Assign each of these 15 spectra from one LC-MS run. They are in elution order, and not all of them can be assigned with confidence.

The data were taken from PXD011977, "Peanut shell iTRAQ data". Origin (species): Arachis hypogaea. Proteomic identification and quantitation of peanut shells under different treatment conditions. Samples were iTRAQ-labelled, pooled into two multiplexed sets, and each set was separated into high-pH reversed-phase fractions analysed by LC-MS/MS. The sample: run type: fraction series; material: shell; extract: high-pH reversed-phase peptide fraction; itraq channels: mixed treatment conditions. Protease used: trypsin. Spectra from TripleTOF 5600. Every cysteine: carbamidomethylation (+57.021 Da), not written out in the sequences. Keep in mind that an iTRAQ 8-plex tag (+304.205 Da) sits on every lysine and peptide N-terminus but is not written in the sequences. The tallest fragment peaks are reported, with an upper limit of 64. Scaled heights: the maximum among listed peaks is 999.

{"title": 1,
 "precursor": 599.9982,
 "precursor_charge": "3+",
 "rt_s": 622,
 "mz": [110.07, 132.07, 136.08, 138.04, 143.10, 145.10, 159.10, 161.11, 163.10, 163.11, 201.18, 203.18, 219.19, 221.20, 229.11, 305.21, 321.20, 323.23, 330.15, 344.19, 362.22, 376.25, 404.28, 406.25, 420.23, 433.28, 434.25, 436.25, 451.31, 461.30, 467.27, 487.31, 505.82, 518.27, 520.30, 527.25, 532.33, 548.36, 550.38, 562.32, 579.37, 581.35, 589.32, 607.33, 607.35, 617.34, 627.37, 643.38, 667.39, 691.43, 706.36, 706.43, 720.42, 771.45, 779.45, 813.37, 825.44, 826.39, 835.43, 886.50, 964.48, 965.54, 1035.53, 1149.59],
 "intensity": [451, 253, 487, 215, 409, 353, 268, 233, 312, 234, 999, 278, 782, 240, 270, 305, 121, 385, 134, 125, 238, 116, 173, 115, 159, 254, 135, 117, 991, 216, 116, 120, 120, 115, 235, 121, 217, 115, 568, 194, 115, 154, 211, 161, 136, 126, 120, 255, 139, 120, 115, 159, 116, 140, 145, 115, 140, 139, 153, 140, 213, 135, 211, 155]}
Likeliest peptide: AGSSIDEANVVK
How sure: 99%
Other candidates: none close
Fragment ions:
y1: 451.31
y2: 550.38
b1: 376.25
b3: 520.30
b4: 607.33
b5: 720.42
b6: 835.43
b7: 964.48
b8: 1035.53
b9: 1149.59
b4-H2O: 589.32
cleaved tag: 305.21

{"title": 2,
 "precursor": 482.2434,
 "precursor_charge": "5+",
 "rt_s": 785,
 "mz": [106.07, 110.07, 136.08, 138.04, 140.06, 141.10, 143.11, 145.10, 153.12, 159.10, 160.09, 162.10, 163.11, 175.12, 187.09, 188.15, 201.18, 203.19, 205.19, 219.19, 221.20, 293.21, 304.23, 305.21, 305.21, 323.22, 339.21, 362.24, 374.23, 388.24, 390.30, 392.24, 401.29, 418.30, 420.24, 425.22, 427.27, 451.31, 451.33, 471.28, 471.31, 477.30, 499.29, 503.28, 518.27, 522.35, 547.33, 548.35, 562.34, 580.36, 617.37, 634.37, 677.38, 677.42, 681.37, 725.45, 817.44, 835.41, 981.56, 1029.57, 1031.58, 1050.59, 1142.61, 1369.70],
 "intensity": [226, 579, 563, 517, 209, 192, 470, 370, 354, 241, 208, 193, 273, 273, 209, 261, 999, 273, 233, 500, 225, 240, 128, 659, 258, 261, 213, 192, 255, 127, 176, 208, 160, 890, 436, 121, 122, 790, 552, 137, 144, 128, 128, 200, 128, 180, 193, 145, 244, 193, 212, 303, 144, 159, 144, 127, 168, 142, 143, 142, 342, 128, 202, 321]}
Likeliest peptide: DKESWDMETPEK
How sure: 90%
Other candidates: none close
Fragment ions:
y1: 451.33
y2: 580.36
y3: 677.42
y3(2+): 339.21
b1: 420.24
b3: 981.56
b6: 1369.70
y2-H2O: 562.34
b4-H2O: 1050.59
a1: 392.24

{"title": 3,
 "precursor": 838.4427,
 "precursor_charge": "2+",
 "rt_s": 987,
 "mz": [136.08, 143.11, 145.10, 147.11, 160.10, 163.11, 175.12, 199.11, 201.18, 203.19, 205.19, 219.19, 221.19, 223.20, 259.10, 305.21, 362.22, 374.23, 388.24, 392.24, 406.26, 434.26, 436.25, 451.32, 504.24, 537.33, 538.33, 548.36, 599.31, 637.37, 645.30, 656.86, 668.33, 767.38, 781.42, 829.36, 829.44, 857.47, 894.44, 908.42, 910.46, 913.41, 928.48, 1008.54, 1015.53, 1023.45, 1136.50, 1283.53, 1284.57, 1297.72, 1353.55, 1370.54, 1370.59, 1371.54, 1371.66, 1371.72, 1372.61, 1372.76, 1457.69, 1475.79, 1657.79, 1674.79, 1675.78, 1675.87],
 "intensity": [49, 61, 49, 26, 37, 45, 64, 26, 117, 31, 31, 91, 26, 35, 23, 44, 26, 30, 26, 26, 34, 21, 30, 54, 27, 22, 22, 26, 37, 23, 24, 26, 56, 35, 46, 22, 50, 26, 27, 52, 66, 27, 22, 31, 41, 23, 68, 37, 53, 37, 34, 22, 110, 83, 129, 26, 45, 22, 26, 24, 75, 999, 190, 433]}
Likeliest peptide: TMMLEEEGK
How sure: 90%
Other candidates: none close
Fragment ions:
y1: 451.32
y3: 637.37
y6: 1008.54
b1: 406.26
b3: 668.33
b4: 781.42
b5: 910.46
p-H2O(2+): 829.44
p: 1675.87
cleaved tag: 305.21

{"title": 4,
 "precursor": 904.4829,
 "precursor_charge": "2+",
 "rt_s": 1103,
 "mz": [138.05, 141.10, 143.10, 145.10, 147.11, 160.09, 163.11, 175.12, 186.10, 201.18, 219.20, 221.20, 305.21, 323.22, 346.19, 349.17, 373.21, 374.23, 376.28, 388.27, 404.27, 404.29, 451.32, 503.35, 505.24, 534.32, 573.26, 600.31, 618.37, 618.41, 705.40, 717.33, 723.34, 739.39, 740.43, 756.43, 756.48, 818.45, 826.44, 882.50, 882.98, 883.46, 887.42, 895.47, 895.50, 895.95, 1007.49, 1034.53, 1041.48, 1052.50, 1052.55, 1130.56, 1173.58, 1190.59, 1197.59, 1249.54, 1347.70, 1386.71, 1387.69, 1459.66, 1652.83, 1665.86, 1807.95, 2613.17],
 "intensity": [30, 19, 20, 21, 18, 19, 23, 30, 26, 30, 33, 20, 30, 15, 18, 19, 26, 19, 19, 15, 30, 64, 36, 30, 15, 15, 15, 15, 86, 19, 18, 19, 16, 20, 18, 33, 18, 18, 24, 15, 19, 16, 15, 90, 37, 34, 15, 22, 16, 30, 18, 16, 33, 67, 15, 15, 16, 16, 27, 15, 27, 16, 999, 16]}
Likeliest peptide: VVDSMTDNLRPTR
How sure: 98%
Other candidates: none close
Fragment ions:
y1: 175.12
y3: 373.21
y6: 756.43
y10: 1190.59
b1: 404.29
b2: 503.35
b3: 618.37
b4: 705.40
b7: 1052.50
y10-NH3: 1173.58
y12-NH3: 1387.69
b5-H2O: 818.45
b7-H2O: 1034.53
a1: 376.28
p-H2O(2+): 895.47
p-NH3(2+): 895.95
p: 1807.95
cleaved tag: 305.21

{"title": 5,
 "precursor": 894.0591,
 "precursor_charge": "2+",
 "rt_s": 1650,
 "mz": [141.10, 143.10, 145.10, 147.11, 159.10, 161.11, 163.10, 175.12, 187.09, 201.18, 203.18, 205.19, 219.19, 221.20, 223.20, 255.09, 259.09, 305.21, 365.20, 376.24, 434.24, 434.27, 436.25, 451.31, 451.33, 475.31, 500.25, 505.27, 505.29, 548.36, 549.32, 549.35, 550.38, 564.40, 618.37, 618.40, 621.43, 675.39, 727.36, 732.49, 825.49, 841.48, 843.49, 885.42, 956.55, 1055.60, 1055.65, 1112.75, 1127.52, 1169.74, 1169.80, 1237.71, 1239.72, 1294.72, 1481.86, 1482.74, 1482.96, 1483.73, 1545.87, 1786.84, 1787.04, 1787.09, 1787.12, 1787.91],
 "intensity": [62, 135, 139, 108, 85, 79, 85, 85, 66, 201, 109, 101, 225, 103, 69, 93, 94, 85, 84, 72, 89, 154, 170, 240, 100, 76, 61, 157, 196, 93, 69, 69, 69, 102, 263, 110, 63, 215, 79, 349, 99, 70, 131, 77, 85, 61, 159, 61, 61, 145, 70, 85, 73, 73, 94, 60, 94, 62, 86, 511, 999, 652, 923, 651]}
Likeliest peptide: EAIGPALVPALK
How sure: 99%
Other candidates: none close
Fragment ions:
y1: 451.31
y2: 564.40
y4: 732.49
y8: 1112.75
y9: 1169.74
b2: 505.29
b3: 618.37
b4: 675.39
b6: 843.49
b7: 956.55
b8: 1055.65
y3-NH3: 618.40
y8-NH3(2+): 548.36

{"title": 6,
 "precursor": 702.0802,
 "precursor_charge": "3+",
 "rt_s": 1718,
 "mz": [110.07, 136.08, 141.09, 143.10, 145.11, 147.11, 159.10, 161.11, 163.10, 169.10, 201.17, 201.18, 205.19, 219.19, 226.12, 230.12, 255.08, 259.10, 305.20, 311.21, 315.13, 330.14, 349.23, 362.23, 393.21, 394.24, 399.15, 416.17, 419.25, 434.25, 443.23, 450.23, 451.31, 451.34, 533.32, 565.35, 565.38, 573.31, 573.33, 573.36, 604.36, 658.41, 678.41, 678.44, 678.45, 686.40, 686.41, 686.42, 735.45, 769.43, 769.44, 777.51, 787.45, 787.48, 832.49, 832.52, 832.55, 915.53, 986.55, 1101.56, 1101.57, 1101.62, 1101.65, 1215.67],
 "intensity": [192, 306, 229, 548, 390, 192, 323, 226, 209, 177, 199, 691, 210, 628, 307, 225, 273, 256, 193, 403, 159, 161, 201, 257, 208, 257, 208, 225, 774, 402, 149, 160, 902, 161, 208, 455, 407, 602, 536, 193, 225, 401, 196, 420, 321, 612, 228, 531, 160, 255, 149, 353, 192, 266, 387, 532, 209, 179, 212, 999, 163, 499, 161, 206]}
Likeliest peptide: GGPGITQADLLVINK
How sure: 99%
Other candidates: none close
Fragment ions:
y1: 451.31
y2: 565.35
y3: 678.44
y4: 777.51
b1: 362.23
b2: 419.25
b4: 573.33
b5: 686.41
b6: 787.48
b7: 915.53
b8: 986.55
b9: 1101.57
y7-NH3: 1101.65
b6-H2O: 769.44
a5: 658.41
int QAD: 315.13
int TQAD: 416.17

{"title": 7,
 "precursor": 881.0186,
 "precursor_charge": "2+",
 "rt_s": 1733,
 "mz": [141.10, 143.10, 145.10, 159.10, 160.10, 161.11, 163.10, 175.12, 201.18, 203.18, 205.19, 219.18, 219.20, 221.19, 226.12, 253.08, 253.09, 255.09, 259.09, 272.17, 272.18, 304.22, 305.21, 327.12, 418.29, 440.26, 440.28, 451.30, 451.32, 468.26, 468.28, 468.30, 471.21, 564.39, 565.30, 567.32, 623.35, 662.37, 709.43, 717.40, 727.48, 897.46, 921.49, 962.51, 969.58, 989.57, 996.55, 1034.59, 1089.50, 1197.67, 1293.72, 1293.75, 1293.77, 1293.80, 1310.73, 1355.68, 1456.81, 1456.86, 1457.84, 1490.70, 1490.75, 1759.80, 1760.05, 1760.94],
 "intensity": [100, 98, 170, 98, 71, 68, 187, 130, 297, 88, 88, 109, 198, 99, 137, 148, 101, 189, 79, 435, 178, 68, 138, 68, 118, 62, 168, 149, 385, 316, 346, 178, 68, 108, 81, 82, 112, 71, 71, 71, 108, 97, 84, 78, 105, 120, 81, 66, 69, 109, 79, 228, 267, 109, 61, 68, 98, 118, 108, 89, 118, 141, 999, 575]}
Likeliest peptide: YPQVELYLK
How sure: 65%
Other candidates: YPQVEIYLK (30%)
Fragment ions (best match):
y1: 451.32
y2: 564.39
y3: 727.48
y5: 969.58
y8: 1293.77
b1: 468.28
b5: 921.49
b6: 1034.59
b7: 1197.67
b8: 1310.73
b8-NH3: 1293.72
a1: 440.28

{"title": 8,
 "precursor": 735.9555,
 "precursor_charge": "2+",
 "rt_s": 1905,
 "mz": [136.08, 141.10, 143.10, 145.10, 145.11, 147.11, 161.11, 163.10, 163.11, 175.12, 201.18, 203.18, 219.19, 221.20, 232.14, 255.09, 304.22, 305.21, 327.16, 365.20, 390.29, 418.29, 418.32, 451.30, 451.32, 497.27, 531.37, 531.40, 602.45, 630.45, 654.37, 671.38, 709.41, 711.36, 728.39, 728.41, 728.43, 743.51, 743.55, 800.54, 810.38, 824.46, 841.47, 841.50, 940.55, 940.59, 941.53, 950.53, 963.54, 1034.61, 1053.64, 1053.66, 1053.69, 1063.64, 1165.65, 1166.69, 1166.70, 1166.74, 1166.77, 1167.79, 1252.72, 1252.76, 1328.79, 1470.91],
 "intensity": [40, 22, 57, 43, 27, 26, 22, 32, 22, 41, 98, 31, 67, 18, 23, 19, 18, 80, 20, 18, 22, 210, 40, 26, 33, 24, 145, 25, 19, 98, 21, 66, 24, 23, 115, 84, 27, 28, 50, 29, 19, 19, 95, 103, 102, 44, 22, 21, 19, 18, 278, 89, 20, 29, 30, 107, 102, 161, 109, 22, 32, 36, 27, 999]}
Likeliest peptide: ILVLGPTGAIGR
How sure: 99%
Other candidates: none close
Fragment ions:
y1: 175.12
y2: 232.14
y7: 671.38
y8: 728.41
y9: 841.50
y10: 940.55
y11: 1053.64
b2: 531.37
b3: 630.45
b4: 743.55
b5: 800.54
y9-NH3: 824.46
a3: 602.45
int PTGA: 327.16
int PTGAIG: 497.27
cleaved tag: 305.21

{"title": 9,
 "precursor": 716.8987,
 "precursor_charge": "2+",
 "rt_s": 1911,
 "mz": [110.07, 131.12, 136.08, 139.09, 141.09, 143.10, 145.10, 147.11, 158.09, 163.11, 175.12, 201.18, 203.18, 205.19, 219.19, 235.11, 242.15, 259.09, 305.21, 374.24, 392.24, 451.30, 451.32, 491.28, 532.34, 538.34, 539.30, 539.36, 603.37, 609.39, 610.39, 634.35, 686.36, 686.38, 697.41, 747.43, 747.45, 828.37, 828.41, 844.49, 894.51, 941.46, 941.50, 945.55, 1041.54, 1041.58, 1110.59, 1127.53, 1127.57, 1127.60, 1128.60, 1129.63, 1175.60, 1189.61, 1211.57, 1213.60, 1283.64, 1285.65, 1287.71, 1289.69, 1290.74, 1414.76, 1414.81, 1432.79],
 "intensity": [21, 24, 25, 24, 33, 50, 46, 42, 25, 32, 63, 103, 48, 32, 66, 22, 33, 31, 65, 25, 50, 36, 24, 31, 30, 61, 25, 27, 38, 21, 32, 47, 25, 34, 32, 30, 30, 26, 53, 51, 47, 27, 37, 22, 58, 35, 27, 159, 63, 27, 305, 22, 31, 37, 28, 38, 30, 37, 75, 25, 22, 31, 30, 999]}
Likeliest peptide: SFFISTIASR
How sure: 90%
Other candidates: none close
Fragment ions:
y1: 175.12
y6: 634.35
y7: 747.43
y8: 894.51
y9: 1041.58
b1: 392.24
b3: 686.38
y1-NH3: 158.09

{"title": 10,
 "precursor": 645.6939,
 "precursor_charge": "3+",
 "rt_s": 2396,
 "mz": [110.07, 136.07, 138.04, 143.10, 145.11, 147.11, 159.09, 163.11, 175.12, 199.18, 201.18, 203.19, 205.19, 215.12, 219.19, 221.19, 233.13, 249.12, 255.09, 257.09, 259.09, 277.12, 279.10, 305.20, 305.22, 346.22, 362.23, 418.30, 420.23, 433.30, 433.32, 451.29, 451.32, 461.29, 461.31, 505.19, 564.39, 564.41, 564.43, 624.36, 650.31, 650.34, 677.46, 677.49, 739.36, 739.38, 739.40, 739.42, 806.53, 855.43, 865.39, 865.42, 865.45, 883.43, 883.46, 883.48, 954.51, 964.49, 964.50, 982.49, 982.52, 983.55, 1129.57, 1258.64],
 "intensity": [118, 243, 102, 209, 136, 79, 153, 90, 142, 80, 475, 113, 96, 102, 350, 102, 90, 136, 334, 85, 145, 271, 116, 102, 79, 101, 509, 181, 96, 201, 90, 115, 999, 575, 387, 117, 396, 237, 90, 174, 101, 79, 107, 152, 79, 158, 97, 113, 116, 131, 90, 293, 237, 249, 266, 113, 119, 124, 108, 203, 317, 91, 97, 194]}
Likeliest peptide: GVYDGSVFEILK
How sure: 99%
Other candidates: none close
Fragment ions:
y1: 451.32
y2: 564.41
y3: 677.49
y4: 806.53
b1: 362.23
b2: 461.31
b3: 624.36
b4: 739.40
b6: 883.46
b7: 982.52
b8: 1129.57
b9: 1258.64
b6-H2O: 865.45
b7-H2O: 964.50
a2: 433.30
Imm-Y: 136.07

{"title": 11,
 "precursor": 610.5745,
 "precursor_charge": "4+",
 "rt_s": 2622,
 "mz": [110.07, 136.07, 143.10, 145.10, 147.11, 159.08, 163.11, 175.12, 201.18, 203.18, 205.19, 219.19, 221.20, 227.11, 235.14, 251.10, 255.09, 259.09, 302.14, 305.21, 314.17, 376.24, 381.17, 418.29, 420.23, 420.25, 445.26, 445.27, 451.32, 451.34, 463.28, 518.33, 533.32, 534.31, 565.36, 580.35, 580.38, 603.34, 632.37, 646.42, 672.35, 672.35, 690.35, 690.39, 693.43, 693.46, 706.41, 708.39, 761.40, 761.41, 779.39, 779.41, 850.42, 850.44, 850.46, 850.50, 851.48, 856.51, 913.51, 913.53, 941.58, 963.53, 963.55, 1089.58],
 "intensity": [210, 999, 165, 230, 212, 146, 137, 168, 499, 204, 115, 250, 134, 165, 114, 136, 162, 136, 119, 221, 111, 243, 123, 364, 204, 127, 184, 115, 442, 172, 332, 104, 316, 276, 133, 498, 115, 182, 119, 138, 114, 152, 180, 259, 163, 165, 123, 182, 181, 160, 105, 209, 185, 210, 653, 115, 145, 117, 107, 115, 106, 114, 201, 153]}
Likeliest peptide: ASASSAALVSDYVGYLEK
How sure: 99%
Other candidates: none close
Fragment ions:
y1: 451.32
y2: 580.35
y3: 693.46
y4: 856.51
y5: 913.53
b2: 463.28
b5: 708.39
b6: 779.41
b7: 850.46
b8: 963.55
y4-NH3(2+): 420.25
b2-H2O: 445.27
b4-H2O: 603.34
b6-H2O: 761.41
int VSD: 302.14
Imm-Y: 136.07

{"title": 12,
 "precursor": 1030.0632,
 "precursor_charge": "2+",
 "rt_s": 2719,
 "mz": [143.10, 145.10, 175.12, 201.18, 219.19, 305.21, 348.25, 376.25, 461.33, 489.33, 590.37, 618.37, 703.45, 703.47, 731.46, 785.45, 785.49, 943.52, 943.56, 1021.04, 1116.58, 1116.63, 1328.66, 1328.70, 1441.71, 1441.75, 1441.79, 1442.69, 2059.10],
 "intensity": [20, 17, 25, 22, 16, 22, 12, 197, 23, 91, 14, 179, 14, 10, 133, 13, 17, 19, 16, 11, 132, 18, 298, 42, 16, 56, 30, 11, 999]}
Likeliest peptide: AIELPDAMENAGAALIR
How sure: 90%
Other candidates: none close
Fragment ions:
y1: 175.12
y8: 785.45
y11: 1116.58
y13: 1328.66
y14: 1441.75
b1: 376.25
b2: 489.33
b3: 618.37
b4: 731.46
b6: 943.52
b11-H2O: 1441.71
b11-NH3: 1442.69
a1: 348.25
a2: 461.33
a3: 590.37
a4: 703.47
p-H2O(2+): 1021.04
p: 2059.10

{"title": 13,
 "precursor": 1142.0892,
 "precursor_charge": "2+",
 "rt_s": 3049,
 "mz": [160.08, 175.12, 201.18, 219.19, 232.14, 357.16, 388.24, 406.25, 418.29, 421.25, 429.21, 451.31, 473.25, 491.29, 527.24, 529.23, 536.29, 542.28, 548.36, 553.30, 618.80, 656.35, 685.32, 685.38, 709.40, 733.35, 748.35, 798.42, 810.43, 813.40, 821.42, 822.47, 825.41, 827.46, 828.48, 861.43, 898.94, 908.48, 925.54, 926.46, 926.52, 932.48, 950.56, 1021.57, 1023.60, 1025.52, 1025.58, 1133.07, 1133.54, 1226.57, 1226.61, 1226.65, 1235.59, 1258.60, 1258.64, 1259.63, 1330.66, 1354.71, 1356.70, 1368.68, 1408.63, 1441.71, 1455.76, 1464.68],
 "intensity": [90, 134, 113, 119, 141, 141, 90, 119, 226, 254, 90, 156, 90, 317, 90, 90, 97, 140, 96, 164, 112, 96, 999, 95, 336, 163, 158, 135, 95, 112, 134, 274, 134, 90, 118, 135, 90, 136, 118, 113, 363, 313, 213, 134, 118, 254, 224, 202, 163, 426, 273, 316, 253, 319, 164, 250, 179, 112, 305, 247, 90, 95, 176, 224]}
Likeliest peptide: TFMELVPNDALPDDFVR
How sure: 90%
Other candidates: none close
Fragment ions:
y1: 175.12
y3: 421.25
y6: 748.35
y7: 861.43
y8: 932.48
y11: 1258.60
b1: 406.25
b4: 813.40
b6: 1025.58
b5-H2O: 908.48
p-H2O(2+): 1133.07
p-NH3(2+): 1133.54

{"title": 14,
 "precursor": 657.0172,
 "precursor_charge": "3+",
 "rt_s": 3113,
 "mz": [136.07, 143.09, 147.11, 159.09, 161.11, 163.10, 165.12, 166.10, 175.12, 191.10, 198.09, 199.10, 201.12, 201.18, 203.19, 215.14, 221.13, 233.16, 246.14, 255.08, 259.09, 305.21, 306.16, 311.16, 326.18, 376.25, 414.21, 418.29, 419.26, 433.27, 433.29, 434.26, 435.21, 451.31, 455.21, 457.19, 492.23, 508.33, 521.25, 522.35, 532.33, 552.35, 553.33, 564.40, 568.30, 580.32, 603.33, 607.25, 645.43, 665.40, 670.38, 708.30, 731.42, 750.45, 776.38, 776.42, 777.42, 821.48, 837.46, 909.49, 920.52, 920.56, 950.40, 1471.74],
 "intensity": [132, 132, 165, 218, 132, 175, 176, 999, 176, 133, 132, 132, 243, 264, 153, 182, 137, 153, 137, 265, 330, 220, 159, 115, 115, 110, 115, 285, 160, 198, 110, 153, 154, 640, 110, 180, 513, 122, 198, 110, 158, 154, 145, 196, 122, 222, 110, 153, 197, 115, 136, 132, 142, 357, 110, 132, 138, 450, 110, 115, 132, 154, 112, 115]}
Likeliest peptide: QFIGAVVELTDGEMR
How sure: 99%
Other candidates: none close
Fragment ions:
y1: 175.12
y2: 306.16
y3: 435.21
y5: 607.25
y6: 708.30
b1: 433.27
b4: 750.45
b5: 821.48
b6: 920.56
a2: 552.35

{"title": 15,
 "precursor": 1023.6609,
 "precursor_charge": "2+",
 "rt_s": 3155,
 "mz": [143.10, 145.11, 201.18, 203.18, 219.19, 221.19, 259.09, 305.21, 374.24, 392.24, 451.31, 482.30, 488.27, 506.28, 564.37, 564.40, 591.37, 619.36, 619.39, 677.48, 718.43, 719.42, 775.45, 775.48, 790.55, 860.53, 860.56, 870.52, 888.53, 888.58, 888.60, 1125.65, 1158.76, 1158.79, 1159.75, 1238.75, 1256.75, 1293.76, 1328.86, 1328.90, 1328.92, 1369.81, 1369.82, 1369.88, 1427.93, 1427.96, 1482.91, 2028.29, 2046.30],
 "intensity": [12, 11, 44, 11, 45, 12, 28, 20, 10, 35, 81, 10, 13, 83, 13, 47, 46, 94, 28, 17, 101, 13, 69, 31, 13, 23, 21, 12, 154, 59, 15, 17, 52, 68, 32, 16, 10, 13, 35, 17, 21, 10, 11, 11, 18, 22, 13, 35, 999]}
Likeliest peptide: SNIVGLPASLLLLK
How sure: 99%
Other candidates: none close
Fragment ions:
y1: 451.31
y2: 564.40
y3: 677.48
y4: 790.55
y8: 1158.76
y10: 1328.90
y11: 1427.96
b1: 392.24
b2: 506.28
b3: 619.36
b4: 718.43
b5: 775.45
b6: 888.53
b10: 1256.75
b11: 1369.82
b12: 1482.91
b2-H2O: 488.27
b6-H2O: 870.52
b9-H2O: 1125.65
b10-H2O: 1238.75
a3: 591.37
p: 2046.30
cleaved tag: 305.21